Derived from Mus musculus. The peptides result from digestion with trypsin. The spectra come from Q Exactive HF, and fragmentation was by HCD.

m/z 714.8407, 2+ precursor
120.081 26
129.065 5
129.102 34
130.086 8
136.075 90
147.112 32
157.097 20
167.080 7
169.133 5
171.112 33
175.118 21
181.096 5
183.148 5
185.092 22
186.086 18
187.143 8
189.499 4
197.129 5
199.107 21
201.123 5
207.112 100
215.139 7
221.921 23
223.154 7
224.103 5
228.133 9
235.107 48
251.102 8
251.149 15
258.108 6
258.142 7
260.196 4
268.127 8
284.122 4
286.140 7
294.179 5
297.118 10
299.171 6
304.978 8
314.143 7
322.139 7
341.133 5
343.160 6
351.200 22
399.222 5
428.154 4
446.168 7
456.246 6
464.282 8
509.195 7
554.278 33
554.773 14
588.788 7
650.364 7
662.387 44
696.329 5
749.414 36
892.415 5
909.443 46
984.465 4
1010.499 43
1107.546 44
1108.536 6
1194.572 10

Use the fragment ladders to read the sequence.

The neutral mass of the precursor (m/z 714.8407, 2+) is 1427.667 Da.

With water plus a proton (19.018) as the starting point, the y ladder from the C-terminus reads:
y1 147.112: +128.094 = K
y2 294.179: +147.067 = F
y3 351.200: +57.021 = G
y4 464.282: +113.082 = L/I
y6 662.387: +198.105 = perhaps P + T (order unknown)
y7 749.414: +87.027 = S
y8 909.443: +160.029 = C(+57.02)
y9 1010.499: +101.056 = T
y10 1107.546: +97.047 = P
y11 1194.572: +87.026 = S
Remaining mass between the last y ion and MH+: 234.10 = perhaps A + Y, or F + S, or H + P (order unknown)

b series, reading in from the N-terminus, initial value a proton (1.007):
b2 235.107: +234.100 = perhaps A + Y, or F + S, or H + P (order unknown)
b3 322.139: +87.032 = S

These steps get as far as <gap 234.100>SPTC[Carbamidomethyl]S<gap 198.105>LGFK, leaving the gaps open. L = Leu or Ile.

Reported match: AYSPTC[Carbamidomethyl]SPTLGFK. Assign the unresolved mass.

234.100 = AY (calculated 234.100)
198.105 = PT (calculated 198.100)
Whole peptide: calculated 1427.676 Da, measured 1427.667.

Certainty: high, 99%
Matched peaks:
y1 147.11
y2 294.18
y3 351.20
y4 464.28
y6 662.39
y7 749.41
y8 909.44
y9 1010.50
y10 1107.55
y10(2+) 554.28
y11 1194.57
b2 235.11
b3 322.14
y1-H2O 129.10
y1-NH3 130.09
y8-NH3 892.42
y11-H2O(2+) 588.79
a2 207.11
internal SP-CO 157.10
internal SP-H2O 167.08
internal LG 171.11
internal PT-H2O 181.10
internal SP 185.09
internal TL-CO 187.14
internal TL-H2O 197.13
internal PT 199.11
internal TL 215.14
internal YS 251.10
internal SPT-H2O 268.13
internal SPT 286.14
internal SPTL 399.22
internal SPTC[Carbamidomethyl] 446.17
F immonium 120.08
Y immonium 136.08